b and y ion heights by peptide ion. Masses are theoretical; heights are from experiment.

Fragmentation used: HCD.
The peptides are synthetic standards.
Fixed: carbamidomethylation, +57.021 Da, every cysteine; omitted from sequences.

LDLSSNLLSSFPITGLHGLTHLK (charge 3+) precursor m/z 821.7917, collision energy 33
147.113 : 13 = y1,
229.118 : 11 = b2,
260.197 : 10 = y2,
342.202 : 8 = b3,
429.234 : 5 = b4,
516.266 : 19 = b5,
630.309 : 10 = b6,
743.393 : 60 = b7,
856.477 : 100 = b8

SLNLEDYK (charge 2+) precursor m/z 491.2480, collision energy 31
147.113 : 27 = y1,
201.123 : 65 = b2,
310.176 : 67 = y2,
315.166 : 15 = b3,
425.203 : 27 = y3,
428.250 : 4 = b4,
447.732 : 3 = y7(2+),
554.246 : 27 = y4,
557.293 : 2 = b5,
667.330 : 40 = y5,
672.320 : 1 = b6,
781.373 : 100 = y6,
894.457 : 2 = y7

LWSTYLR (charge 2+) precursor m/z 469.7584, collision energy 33
175.119 : 14 = y1,
288.203 : 3 = y2,
300.171 : 8 = b2,
387.203 : 1 = b3,
451.266 : 4 = y3,
552.314 : 10 = y4,
639.346 : 100 = y5,
825.425 : 23 = y6